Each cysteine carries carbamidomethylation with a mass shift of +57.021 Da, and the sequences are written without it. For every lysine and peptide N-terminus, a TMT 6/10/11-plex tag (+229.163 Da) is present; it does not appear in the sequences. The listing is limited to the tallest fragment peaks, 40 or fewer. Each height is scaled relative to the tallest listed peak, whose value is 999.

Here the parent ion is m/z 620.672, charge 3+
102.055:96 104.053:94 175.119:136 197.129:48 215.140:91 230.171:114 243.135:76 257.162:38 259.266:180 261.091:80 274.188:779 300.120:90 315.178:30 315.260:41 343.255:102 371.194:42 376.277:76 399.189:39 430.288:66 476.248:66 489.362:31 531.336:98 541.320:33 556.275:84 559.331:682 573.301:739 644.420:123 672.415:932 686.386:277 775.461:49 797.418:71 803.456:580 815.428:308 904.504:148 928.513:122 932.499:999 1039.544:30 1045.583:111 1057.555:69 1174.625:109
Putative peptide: ISEIMEIELPSDVR (99%)
PTMs: only the fixed ones; Molecular formula: C78[13C]4H139N18[15N]O27S; Calculated monoisotopic mass: 1858.9913 Da; Explained intensity: 95%; Source protein: Glycerol-3-phosphate dehydrogenase [NAD(P)+] (gpsA, P46919); Organism: Bacillus subtilis; Measured neutral mass: 1858.994 Da; Residues the ladder does not order: S11-D12
Fragment annotation:
  102.055 immonium E
  104.053 immonium M
  175.119 y1
  215.140 int. EI-CO
  230.171 cleaved tag
  243.135 int. EI
  257.162 y2-NH3
  261.091 int. ME
  274.188 y2
  300.120 int. PSD
  315.260 a1
  343.255 b1
  399.189 int. PSDV
  430.288 b2
  476.248 y4
  531.336 a3
  541.320 b3-H2O
  556.275 y5-NH3
  559.331 b3
  573.301 y5
  644.420 a4
  672.415 b4
  686.386 y6
  775.461 a5
  797.418 y7-H2O
  803.456 b5
  815.428 y7
  904.504 a6
  928.513 y8
  932.499 b6
  1039.544 y9-H2O
  1045.583 b7
  1057.555 y9
  1174.625 b8

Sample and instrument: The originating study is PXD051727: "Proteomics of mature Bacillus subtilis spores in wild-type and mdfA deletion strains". Origin (species): Bacillus subtilis PY79. Conditions of this sample: strain: PY79; material: mature spores; extract: high pH reversed-phase peptide fraction; fraction: 3. Cleavage enzyme: trypsin. Analysis was carried out on Orbitrap Fusion.